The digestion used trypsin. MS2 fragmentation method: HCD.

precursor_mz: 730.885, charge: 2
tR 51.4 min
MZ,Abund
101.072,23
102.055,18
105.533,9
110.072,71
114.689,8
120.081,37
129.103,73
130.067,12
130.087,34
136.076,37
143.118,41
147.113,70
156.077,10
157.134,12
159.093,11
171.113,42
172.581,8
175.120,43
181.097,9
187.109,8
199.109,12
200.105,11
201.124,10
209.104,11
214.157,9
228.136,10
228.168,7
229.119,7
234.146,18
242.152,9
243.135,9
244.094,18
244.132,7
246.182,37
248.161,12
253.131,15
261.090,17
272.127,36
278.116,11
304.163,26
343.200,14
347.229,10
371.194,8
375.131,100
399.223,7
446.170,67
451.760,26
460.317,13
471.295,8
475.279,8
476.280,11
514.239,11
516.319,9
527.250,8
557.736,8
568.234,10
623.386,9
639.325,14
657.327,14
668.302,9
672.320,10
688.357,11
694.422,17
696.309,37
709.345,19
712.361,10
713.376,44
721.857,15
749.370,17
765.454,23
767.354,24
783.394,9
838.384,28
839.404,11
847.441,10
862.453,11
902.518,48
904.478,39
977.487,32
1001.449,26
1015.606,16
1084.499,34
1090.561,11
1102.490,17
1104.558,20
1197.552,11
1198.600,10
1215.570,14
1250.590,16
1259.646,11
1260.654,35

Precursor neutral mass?
1459.755 Da; that is (m/z − 1.00728) times 2.

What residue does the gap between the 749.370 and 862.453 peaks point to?
Delta = 113.083; match: leucine or isoleucine (L/I) (residue mass 113.084).

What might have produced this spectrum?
{"VGDVIDLGTDIDTK": 0.99}

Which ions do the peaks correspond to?
| m/z | ion |
|---|---|
| 129.103 | a2 |
| 147.113 | y1 |
| 272.127 | b3 |
| 130.087 | y1-NH3 |
| 977.487 | y9 |
| 749.370 | y7 |
| 343.200 | a4 |
| 248.161 | y2 |
| 862.453 | y8 |
| 1090.561 | y10 |
| 476.280 | y4 |
| 371.194 | b4 |
| 244.132 | a3 |

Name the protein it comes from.
Factor arrest protein 10 (FAR10, Q06001), residues 185 to 198.

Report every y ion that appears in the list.
y1, y2, y4, y7, y8, y9 and y10.

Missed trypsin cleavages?
No, none.

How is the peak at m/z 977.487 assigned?
Ion: y9. m/z: 977.487. Corresponds to the last 9 residues (DLGTDIDTK), charge 1+.